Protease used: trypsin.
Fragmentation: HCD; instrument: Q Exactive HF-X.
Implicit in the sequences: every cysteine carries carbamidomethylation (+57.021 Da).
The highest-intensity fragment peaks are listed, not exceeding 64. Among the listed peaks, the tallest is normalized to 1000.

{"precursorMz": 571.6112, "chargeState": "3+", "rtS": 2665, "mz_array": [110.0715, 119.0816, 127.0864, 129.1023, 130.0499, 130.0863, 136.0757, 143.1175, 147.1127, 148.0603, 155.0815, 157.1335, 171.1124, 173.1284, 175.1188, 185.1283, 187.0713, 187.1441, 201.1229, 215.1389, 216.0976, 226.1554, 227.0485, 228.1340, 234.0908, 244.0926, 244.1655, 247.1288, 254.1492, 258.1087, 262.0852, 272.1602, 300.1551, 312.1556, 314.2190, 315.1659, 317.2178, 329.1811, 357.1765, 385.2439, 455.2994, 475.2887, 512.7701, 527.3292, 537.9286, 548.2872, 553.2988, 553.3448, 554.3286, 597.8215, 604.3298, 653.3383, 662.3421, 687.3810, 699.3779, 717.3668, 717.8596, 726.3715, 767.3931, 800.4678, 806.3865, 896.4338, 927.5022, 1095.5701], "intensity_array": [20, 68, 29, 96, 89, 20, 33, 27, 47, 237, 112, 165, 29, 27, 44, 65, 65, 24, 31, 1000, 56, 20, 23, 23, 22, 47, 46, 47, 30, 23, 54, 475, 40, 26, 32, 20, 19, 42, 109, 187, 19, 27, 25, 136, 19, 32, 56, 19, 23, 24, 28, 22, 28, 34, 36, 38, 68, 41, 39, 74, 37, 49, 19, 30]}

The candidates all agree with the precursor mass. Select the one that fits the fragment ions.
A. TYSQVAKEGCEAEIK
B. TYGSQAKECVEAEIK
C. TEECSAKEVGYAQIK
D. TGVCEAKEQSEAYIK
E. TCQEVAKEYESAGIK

Candidate E, TCQEVAKEYESAGIK. For the b and y ions, the match counts are 2 for A, 2 for B, 2 for C, 4 for D and 14 for E.

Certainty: 0.99
Peak annotations: 129.10 (y1-H2O), 130.09 (y1-NH3), 136.08 (Imm-Y), 147.11 (y1), 234.09 (a2), 262.09 (b2), 317.22 (y3), 475.29 (y5), 512.77 (y9++), 537.93 (y14+++), 548.29 (y10++), 597.82 (y11++), 604.33 (y6), 653.34 (y12-H2O++), 662.34 (y12++), 717.37 (y13-H2O++), 717.86 (y13-NH3++), 726.37 (y13++), 767.39 (y7), 806.39 (y14++), 896.43 (y8), 1095.57 (y10)